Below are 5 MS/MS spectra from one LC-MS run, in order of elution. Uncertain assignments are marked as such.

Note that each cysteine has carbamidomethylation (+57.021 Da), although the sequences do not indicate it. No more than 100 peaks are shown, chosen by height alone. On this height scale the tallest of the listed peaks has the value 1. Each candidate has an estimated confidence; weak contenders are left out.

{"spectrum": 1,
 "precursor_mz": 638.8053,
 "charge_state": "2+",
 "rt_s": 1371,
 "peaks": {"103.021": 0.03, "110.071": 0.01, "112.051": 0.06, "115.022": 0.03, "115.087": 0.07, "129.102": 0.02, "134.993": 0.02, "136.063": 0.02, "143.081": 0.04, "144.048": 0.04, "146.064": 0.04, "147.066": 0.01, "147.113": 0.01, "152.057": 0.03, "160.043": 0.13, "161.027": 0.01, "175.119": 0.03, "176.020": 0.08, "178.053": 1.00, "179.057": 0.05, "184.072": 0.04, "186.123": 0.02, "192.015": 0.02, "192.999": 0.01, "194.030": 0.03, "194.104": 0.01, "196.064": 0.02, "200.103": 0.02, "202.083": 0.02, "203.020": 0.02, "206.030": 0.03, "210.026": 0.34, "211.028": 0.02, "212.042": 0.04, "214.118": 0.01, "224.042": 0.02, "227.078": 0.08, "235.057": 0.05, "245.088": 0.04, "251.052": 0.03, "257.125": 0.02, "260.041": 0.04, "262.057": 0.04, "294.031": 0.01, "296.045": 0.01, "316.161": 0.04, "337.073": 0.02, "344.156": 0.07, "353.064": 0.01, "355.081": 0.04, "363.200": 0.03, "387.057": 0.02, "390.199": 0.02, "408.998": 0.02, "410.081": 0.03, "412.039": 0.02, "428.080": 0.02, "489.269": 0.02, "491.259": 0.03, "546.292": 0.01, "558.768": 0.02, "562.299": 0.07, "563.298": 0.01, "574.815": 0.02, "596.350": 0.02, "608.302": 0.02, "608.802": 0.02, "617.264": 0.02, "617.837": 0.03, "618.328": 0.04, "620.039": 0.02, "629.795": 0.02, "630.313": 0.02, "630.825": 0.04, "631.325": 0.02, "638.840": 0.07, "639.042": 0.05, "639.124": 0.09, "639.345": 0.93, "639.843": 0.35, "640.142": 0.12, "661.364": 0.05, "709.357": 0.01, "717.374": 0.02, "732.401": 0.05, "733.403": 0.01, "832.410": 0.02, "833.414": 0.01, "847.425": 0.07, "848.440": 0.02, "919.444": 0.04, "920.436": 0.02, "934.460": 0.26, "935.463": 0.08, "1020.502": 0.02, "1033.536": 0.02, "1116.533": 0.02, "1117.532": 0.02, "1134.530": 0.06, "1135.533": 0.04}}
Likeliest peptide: (+43.01)-VGGTSDVEVNEK
Est. probability: 0.40
Other possibilities: another sequence or form (confidence 0.60)
Measured neutral mass: 1275.596 Da
Peak assignments:
115.087  a1
129.102  y1-H2O
143.081  b1
147.113  y1
200.103  b2
257.125  b3
390.199  y3
489.269  y4
558.768  y11-H2O^2+
629.795  precursor-H2O^2+
717.374  y6
832.410  y7
833.414  y7 M+1
919.444  y8
1020.502  y9
1116.533  y11-H2O
1117.532  y11-H2O M+1
1134.530  y11
1135.533  y11 M+1

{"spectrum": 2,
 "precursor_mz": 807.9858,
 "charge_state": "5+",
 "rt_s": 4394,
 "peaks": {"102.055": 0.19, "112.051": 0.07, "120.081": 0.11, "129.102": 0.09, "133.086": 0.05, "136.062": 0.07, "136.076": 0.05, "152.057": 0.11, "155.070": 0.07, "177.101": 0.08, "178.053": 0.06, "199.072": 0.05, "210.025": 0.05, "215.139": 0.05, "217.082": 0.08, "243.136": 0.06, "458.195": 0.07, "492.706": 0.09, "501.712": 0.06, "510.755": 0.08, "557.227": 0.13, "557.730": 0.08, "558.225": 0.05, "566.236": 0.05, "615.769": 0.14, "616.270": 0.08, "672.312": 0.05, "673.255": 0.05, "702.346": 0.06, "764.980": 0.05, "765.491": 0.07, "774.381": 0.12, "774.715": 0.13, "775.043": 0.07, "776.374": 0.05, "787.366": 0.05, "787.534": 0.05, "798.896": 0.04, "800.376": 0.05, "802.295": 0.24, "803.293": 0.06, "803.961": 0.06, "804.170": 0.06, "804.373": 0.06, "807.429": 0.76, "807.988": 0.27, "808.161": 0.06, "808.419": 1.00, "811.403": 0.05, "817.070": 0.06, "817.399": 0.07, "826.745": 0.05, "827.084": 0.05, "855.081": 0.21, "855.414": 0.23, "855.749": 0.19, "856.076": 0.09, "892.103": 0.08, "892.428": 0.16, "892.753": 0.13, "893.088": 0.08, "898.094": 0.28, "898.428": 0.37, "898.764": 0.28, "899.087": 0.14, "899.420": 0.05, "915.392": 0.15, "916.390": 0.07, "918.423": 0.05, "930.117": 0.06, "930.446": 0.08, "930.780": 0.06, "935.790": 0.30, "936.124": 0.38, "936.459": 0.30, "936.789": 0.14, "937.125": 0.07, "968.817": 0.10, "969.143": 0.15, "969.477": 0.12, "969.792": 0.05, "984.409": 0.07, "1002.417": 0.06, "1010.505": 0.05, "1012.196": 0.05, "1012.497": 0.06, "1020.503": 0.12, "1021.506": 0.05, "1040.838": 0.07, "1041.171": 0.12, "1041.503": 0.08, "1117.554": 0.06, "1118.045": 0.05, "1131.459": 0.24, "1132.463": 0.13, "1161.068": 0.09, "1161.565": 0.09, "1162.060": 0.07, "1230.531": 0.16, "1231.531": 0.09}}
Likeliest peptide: HSGFEDELSEVLENQSSQAELKEAVEEPSSKDVMEK picked at isotope +1
Est. probability: 0.80
Other possibilities: HSGFEDELSEVLEN(+0.98)QSSQAELKEAVEEPSSKDVMEK (confidence 0.05); another sequence or form (confidence 0.15)
A deamidated peptide is hard to tell from a heavier isotope of the unmodified one.
Measured neutral mass: 4034.893 Da (M+1 peak)
Peak assignments, taking the likeliest candidate:
102.055  imm. E
120.081  imm. F
129.102  y1-H2O
199.072  internal SE-H2O
215.139  internal EL-CO
217.082  internal SE
243.136  internal EL
458.195  b8^2+
492.706  b9-H2O^2+
501.712  b9^2+
510.755  y9^2+
557.227  b10-H2O^2+
557.730  b10-H2O^2+ M+1
566.236  b10^2+
615.769  b11^2+
616.270  b11^2+ M+1
672.312  b12^2+
673.255  b6
774.381  y21^3+
774.715  y21^3+ M+1
775.043  y21^3+ M+2
802.295  b7
803.293  b7 M+1
804.170  precursor-H2O^5+
804.373  precursor-NH3^5+
817.070  y22^3+
817.399  y22^3+ M+1
855.081  y23^3+
855.414  y23^3+ M+1
855.749  y23^3+ M+2
856.076  y23^3+ M+3
898.094  y24^3+
898.428  y24^3+ M+1
898.764  y24^3+ M+2
915.392  b8
916.390  b8 M+1
935.790  y25^3+
936.124  y25^3+ M+1
936.459  y25^3+ M+2
936.789  y25^3+ M+3
968.817  y26^3+
984.409  b9-H2O
1002.417  b9
1020.503  y9
1021.506  y9 M+1
1040.838  y28^3+
1041.171  y28^3+ M+1
1041.503  y28^3+ M+2
1117.554  y20^2+
1131.459  b10
1132.463  b10 M+1
1161.068  y21^2+
1161.565  y21^2+ M+1
1162.060  y21^2+ M+2
1230.531  b11
1231.531  b11 M+1

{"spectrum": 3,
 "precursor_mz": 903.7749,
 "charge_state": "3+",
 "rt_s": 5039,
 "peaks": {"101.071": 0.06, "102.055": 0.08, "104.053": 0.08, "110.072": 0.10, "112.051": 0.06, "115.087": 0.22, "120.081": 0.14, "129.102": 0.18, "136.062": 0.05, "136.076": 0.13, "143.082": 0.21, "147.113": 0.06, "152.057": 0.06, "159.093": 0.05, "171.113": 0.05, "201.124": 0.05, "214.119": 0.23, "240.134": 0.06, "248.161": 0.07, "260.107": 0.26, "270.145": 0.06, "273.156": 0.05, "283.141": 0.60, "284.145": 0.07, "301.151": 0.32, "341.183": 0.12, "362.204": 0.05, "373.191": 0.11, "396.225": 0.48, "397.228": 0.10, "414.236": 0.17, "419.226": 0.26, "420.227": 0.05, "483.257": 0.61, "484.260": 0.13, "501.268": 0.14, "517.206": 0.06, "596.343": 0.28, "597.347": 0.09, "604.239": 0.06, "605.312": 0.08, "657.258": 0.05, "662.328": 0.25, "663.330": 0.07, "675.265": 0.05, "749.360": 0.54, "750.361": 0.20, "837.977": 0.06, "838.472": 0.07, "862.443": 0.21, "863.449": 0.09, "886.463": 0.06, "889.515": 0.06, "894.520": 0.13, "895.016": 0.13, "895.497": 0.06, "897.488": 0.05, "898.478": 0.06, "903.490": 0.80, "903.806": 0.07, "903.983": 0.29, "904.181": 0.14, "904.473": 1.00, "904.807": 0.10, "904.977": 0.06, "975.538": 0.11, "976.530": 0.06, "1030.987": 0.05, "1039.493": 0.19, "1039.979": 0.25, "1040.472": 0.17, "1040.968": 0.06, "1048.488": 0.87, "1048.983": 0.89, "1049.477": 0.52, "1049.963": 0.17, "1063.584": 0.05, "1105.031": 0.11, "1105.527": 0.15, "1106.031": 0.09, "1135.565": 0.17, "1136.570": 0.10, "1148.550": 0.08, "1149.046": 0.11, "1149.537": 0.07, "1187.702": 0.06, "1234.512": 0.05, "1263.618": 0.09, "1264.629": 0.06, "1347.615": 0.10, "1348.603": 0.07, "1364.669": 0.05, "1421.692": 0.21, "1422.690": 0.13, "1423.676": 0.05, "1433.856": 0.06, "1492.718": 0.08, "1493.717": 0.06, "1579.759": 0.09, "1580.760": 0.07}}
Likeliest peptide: (+43.01)-VASISLPTSCASAGTQCLISGWGNTK
Est. probability: 0.90
Other possibilities: none
Intensity explained: 65%; Cleavages seen: 21 of 25; Measured neutral mass: 2708.303 Da
Peak assignments:
101.071  imm. Q
115.087  a1
129.102  y1-H2O
143.082  b1
147.113  y1
159.093  imm. W
201.124  internal SI
214.119  b2
248.161  y2
273.156  a3
283.141  b3-H2O
284.145  b3-H2O M+1
301.151  b3
362.204  y3
396.225  b4-H2O
397.228  b4-H2O M+1
414.236  b4
419.226  y4
420.227  y4 M+1
483.257  b5-H2O
484.260  b5-H2O M+1
501.268  b5
517.206  internal PTSCA
596.343  b6-H2O
597.347  b6-H2O M+1
604.239  internal PTSCAS
605.312  y5
662.328  y6
663.330  y6 M+1
749.360  y7
750.361  y7 M+1
862.443  y8
863.449  y8 M+1
975.538  y9
1039.979  y20-NH3^2+
1040.472  y20-NH3^2+ M+1
1040.968  y20-NH3^2+ M+2
1048.488  y20^2+
1048.983  y20^2+ M+1
1049.477  y20^2+ M+2
1105.031  y21^2+
1105.527  y21^2+ M+1
1106.031  y21^2+ M+2
1135.565  y10
1136.570  y10 M+1
1148.550  y22^2+
1149.046  y22^2+ M+1
1263.618  y11
1264.629  y11 M+1
1364.669  y12
1421.692  y13
1422.690  y13 M+1
1492.718  y14
1493.717  y14 M+1
1579.759  y15
1580.760  y15 M+1

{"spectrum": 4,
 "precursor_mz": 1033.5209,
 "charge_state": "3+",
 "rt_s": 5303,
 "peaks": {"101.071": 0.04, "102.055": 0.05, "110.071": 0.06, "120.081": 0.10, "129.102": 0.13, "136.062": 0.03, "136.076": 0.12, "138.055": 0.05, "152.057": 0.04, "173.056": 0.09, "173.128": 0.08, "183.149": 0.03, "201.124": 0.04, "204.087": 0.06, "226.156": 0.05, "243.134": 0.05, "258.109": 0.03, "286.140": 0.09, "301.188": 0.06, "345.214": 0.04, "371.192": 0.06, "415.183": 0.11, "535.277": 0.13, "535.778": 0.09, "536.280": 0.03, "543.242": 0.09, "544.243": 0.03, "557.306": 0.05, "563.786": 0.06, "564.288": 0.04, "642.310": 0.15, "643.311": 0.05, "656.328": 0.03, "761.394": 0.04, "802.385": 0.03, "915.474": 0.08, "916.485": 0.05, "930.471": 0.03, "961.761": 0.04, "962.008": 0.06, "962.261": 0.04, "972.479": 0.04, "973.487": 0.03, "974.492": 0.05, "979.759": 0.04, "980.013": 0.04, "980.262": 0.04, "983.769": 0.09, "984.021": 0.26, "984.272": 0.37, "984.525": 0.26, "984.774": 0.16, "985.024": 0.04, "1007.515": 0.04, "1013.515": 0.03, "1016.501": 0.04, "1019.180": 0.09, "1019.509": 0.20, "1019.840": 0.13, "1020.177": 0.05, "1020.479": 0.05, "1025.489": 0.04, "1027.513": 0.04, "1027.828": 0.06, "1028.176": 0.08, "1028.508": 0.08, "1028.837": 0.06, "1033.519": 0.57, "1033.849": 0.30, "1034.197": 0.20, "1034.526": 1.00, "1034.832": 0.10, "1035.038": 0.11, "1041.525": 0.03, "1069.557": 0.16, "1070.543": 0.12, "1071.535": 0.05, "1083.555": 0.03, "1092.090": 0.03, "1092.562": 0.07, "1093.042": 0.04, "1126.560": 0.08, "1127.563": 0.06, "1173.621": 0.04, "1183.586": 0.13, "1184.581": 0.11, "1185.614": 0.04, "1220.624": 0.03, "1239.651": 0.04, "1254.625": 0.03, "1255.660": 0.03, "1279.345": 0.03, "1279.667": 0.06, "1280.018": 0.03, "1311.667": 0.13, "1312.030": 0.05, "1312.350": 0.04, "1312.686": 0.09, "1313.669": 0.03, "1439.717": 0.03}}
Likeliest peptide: (+43.01)-ELEQVCNPIISGLYQGAGGPGPGGFGAQGPK
Est. probability: 0.90
Other possibilities: none
Intensity explained: 30%; Cleavages seen: 16 of 30; Measured neutral mass: 3097.541 Da
Peak assignments:
101.071  imm. Q
102.055  imm. E
120.081  imm. F
129.102  y1-H2O
136.076  imm. Y
173.056  b1
226.156  y2-H2O
286.140  b2
301.188  y3
371.192  internal LEQ
415.183  b3
535.277  y12^2+
535.778  y12^2+ M+1
536.280  y12^2+ M+2
543.242  b4
544.243  b4 M+1
557.306  y6
563.786  y13^2+
564.288  y13^2+ M+1
642.310  b5
643.311  b5 M+1
656.328  y16^2+
761.394  y8
915.474  y10
916.485  y10 M+1
972.479  y11
973.487  y11 M+1
1027.513  precursor-H2O^3+
1027.828  precursor-NH3^3+
1069.557  y12
1083.555  y24-NH3^2+
1126.560  y13
1127.563  y13 M+1
1183.586  y14
1184.581  y14 M+1
1254.625  y15
1439.717  y17

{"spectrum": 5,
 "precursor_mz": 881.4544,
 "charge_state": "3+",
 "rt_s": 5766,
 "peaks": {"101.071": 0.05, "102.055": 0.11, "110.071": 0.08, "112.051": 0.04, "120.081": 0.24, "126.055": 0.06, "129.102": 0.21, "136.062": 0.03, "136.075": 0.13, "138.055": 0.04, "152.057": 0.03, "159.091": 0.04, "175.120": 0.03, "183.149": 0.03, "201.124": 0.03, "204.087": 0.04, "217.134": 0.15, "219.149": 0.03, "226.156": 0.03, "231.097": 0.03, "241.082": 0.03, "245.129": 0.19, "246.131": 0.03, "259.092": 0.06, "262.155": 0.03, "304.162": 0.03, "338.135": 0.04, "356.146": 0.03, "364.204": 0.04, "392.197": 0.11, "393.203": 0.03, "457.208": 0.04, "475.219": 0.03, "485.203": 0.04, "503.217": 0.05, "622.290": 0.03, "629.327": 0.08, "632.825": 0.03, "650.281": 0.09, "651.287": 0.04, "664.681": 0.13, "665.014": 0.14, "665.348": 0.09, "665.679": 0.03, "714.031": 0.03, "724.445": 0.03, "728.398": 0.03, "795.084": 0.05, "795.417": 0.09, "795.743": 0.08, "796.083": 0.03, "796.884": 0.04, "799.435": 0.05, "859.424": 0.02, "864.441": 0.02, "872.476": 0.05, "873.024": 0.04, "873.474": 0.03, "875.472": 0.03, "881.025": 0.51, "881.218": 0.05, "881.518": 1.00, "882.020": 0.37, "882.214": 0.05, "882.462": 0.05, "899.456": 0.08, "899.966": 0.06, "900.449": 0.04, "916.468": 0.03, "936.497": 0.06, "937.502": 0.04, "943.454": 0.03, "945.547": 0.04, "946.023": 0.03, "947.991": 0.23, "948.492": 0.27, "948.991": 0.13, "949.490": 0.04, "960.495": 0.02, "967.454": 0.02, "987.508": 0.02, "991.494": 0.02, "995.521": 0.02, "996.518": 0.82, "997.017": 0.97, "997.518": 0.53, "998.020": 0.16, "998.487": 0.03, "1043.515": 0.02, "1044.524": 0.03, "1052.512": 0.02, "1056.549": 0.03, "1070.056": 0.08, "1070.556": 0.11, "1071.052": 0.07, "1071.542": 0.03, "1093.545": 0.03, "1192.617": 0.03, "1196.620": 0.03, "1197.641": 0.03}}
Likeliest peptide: no confident match
Measured neutral mass: 2641.341 Da

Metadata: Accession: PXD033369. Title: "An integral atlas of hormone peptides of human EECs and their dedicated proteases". The sample comes from Homo sapiens. Conditions of this sample: genotype: CPE knockout. Proteolytic enzyme: trypsin. Run on Orbitrap Exploris 480.